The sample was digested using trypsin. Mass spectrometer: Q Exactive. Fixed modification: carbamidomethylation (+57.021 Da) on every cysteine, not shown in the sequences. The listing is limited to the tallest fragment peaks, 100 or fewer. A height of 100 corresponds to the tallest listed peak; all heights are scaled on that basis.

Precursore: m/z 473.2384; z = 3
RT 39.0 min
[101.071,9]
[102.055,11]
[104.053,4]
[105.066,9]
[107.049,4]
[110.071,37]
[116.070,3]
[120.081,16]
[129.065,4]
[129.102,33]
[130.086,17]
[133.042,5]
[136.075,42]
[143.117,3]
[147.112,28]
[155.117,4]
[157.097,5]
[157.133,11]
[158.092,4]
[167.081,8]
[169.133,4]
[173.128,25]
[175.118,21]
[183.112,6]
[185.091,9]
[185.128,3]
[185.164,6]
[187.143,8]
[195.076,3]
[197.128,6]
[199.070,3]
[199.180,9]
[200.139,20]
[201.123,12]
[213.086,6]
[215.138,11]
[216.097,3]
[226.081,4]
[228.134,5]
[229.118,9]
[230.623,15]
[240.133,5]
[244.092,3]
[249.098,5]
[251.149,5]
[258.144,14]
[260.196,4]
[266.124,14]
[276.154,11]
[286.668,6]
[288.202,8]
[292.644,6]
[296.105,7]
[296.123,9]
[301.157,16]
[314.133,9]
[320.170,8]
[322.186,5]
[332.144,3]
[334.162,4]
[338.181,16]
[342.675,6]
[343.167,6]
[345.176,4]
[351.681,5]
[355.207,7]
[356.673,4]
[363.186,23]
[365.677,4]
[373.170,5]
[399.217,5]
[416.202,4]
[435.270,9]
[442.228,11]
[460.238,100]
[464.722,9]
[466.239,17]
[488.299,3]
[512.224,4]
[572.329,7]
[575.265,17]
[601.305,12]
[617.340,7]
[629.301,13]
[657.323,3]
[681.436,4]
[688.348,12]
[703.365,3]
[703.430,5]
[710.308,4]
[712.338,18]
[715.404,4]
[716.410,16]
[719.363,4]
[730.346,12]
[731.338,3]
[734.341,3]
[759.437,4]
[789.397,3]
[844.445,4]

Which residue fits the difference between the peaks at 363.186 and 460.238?
Observed 97.052, residue mass 97.053, matched to proline (P).

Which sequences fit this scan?
SLHQYTLDPSEK
Certainty: 99%

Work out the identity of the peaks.
101.07: imm Q, 102.06: imm E, 110.07: imm H, 129.10: y1-H2O, 130.09: y1-NH3, 136.08: imm Y, 147.11: y1, 157.10: int PS-CO, 167.08: int PS-H2O, 173.13: a2, 183.11: b2-H2O, 185.09: int PS, 187.14: int TL-CO, 197.13: int TL-H2O, 201.12: b2, 213.09: int DP, 215.14: int TL, 229.12: int LD, 230.62: y4^2, 251.15: int LH, 258.14: y2-H2O, 266.12: int HQ, 276.15: y2, 296.12: int PSE-H2O, 314.13: int PSE, 320.17: b3-H2O, 338.18: b3, 345.18: y3-H2O, 356.67: b6-H2O^2, 363.19: y3, 365.68: b6^2, 442.23: y4-H2O, 460.24: y4, 466.24: b4, 575.27: y5, 601.31: a5, 629.30: b5, 657.32: y11-NH3^2, 688.35: y6, 712.34: b6-H2O, 730.35: b6, 789.40: y7

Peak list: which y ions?
y1, y2, y3, y4, y5, y6 and y7.